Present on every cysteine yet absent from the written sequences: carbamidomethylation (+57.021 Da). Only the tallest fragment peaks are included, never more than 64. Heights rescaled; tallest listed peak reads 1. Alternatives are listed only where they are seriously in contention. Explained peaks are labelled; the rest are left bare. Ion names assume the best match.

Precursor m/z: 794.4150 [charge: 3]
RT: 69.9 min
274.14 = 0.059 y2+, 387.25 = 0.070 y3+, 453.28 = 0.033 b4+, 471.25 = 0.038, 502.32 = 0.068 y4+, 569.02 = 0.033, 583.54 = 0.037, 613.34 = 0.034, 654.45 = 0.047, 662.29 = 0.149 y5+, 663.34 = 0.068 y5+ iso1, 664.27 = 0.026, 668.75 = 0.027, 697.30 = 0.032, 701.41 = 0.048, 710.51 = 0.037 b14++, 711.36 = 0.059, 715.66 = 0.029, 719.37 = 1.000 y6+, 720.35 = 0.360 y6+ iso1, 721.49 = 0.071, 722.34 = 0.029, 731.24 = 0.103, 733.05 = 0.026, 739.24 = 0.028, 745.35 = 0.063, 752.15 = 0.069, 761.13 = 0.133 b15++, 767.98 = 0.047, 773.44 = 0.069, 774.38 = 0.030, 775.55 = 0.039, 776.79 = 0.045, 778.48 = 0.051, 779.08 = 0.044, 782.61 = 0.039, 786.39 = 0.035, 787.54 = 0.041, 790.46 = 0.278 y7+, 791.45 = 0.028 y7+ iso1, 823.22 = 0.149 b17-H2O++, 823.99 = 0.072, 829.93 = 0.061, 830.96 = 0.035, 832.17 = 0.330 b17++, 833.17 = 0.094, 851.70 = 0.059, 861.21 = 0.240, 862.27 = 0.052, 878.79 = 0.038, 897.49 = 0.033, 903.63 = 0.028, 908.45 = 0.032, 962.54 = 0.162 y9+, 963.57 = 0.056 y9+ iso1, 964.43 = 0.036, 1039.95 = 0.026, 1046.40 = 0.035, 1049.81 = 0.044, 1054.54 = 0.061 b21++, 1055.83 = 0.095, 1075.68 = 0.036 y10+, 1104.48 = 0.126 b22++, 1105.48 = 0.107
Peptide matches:
* THDVGATLQQIAALTAAGCDIVR - 99%
Molecular formula: C100H169N31O34S | Explained intensity: 58% | Backbone bonds with an ion: 11 of 22 | Protein match: 4-hydroxy-3-methylbut-2-en-1-yl diphosphate synthase (flavodoxin) (ispG, A0A9X5R295) | Protein positions: 56-78 | Species: Cutibacterium granulosum | Observed mass: 2380.223 Da

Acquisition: Taxonomy: Cutibacterium granulosum DSM 20700. The digesting enzyme was trypsin. These are CID spectra acquired on Orbitrap Fusion Lumos. Fragments were measured at unit resolution, so match them within 0.5 m/z.